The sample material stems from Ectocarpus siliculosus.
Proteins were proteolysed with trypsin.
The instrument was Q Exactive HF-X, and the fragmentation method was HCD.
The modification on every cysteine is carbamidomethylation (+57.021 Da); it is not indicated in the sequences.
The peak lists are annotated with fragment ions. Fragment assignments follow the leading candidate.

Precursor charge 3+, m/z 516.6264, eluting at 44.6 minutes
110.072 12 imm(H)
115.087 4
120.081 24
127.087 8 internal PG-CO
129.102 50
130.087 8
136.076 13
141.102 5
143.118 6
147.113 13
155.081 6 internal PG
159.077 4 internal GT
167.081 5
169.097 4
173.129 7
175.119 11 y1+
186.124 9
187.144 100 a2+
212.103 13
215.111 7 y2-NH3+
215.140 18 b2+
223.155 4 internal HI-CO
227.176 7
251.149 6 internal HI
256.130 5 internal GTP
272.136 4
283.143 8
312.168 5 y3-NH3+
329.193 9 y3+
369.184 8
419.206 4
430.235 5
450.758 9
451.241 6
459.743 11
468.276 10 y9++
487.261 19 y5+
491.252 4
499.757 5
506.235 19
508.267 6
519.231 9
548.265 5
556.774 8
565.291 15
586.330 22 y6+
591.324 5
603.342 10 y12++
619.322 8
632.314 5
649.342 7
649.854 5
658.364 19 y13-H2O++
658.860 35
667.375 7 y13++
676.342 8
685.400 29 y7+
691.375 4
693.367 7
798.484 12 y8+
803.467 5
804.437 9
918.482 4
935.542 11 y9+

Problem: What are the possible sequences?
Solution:
1) TLQNGVHIVVGTPGR: 0.99

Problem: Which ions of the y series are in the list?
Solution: y1, y3, y5, y6, y7, y8, y9, y12 and y13.

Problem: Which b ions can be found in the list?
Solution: b2.

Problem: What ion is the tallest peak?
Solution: At m/z 187.144 the ion is a2+, which denotes the first 2 residues (TL), charge 1+, minus CO.

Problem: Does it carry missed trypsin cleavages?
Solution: Missed sites: 0.